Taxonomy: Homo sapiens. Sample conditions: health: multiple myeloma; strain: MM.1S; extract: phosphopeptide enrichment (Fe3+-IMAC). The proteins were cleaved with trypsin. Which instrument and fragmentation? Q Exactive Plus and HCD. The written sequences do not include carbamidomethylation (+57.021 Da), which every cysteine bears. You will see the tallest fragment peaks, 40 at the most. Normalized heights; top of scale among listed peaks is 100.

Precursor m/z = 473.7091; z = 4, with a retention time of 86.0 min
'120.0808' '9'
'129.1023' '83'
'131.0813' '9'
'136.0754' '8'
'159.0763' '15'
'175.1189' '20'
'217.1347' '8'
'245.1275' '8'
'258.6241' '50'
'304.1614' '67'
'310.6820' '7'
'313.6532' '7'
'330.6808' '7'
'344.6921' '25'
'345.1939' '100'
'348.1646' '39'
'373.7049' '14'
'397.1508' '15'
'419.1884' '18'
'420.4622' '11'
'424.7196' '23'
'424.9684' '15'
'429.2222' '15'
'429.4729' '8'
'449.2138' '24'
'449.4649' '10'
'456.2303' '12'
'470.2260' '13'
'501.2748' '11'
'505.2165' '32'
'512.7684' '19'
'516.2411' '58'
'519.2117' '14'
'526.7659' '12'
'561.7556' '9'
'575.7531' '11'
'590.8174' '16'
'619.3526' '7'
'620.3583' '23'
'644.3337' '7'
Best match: DRES(+79.97)RS(+79.97)PFLKPDER
Confidence: 0.99
Mods: phosphorylation on S4 and phosphorylation on S6; Molecular formula: C73H120N24O31P2; Monoisotopic mass: 1890.8027 Da; Error: +2.4 ppm; Bond coverage: 6 of 13; From protein: Splicing factor, arginine/serine-rich 19 (SCAF1, Q9H7N4); Measured neutral mass: 1890.807 Da
Peak identities: {"y2": 304.16, "y4": 516.24, "y4++": 258.62, "parent-H3PO4++++": 449.21, "y1": 175.12, "y3": 419.19, "b6-H3PO4++": 397.15, "b8-H3PO4++": 519.21, "int(KPDE)": 470.23, "b9-H3PO4++": 575.75, "y8++": 501.27, "parent-H3PO4++++ 13C": 449.46, "immonium F": 120.08, "b5-H3PO4++": 313.65, "y5": 644.33}